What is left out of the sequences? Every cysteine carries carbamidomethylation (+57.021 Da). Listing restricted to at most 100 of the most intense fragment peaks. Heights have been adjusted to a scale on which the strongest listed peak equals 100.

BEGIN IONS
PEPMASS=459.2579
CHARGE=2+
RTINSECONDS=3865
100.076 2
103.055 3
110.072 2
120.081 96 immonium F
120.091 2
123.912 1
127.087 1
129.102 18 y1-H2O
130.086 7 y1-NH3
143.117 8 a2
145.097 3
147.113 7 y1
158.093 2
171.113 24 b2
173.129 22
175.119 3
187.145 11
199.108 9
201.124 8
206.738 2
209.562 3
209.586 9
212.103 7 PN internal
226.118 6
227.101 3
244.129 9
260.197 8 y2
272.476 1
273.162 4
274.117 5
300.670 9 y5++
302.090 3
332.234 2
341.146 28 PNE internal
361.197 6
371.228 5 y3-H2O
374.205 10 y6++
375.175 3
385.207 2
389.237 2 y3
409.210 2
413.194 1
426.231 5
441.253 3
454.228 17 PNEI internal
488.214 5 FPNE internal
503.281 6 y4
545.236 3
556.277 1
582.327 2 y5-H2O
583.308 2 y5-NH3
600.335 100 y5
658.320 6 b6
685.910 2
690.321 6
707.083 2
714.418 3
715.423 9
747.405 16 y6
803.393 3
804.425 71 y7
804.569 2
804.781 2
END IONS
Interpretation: IGFPNEIK
Reliability: 0.99
Mods: none
Explained intensity: 73%
Bonds covered: 7 of 7
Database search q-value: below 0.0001
Taxon: Liquorilactobacillus hordei
Neutral mass: 916.501 Da

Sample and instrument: Sample conditions: organism: Liquorilactobacillus hordei; strain: TMW 1.1822; material: whole culture cells; treatment: none (single culture); time: 10 hour; medium: water kefir medium. The proteins were cleaved with trypsin. Spectra were acquired by HCD fragmentation; the instrument was Q Exactive HF.